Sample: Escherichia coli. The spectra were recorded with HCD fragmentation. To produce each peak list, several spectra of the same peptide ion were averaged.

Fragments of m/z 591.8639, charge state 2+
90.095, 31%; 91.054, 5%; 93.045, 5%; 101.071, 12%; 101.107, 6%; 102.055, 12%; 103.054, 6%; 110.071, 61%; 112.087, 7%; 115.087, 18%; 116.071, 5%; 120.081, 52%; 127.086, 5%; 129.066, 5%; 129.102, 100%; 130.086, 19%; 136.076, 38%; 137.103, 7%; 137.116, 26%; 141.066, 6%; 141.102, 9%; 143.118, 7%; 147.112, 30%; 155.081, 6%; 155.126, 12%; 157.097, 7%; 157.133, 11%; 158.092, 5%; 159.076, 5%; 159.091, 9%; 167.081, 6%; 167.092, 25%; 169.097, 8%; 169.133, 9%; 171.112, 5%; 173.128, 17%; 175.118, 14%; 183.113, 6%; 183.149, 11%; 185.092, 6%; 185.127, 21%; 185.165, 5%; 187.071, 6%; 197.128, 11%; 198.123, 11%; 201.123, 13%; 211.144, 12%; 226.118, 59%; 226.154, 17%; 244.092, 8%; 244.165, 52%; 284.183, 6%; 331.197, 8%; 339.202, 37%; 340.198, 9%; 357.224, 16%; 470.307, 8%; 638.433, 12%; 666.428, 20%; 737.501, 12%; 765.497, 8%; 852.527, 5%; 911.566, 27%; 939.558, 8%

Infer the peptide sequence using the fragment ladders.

The precursor m/z of 591.8639 at charge 2+ translates to a neutral mass of 1181.713 Da.

In the y series, reading runs from the C-terminus and begins at water plus a proton (19.018):
y1 147.112: +128.094 = K
y2 244.165: +97.053 = P
y3 331.197: +87.032 = S
From the final y ion to the full peptide (MH+): 851.52 = unidentified residues

We read the b series from the N-terminus, starting from a proton (1.007):
b2 201.123: +200.116 = a gap that fits L/I + S, or T + V (order open)
b3 357.224: +156.101 = R
b4 470.307: +113.083 = L/I
b6 666.428: +196.121 = a gap that fits P + V (order open)
b7 765.497: +99.069 = V
b8 852.527: +87.030 = S
b9 939.558: +87.031 = S
Gap from the last b ion to MH+ - H2O: 225.15 = a gap that fits K + P (order open)

The steps fix [gap 200.116]RL[gap 196.121]VSSPK, where a mass stands for residues that they leave open. I and L are not distinguished.

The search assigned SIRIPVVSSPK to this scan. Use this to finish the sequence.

- SI: calculated 200.116, observed 200.116
- PV: calculated 196.121, observed 196.121
Calculated mass 1181.713 Da; observed 1181.713 Da.

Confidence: 99%
Peak labels: 129.102 -> y1-H2O, 244.165 -> y2, 147.112 -> y1, 911.566 -> a9, 666.428 -> b6, 130.086 -> y1-NH3, 226.154 -> y2-H2O, 173.128 -> a2, 357.224 -> b3, 201.123 -> b2, 638.433 -> a6, 737.501 -> a7, 340.198 -> b3-NH3, 470.307 -> b4, 939.558 -> b9, 765.497 -> b7, 331.197 -> y3, 112.087 -> Imm-R-NH3, 284.183 -> b5^2+, 183.113 -> b2-H2O, 101.107 -> Imm-K, 852.527 -> b8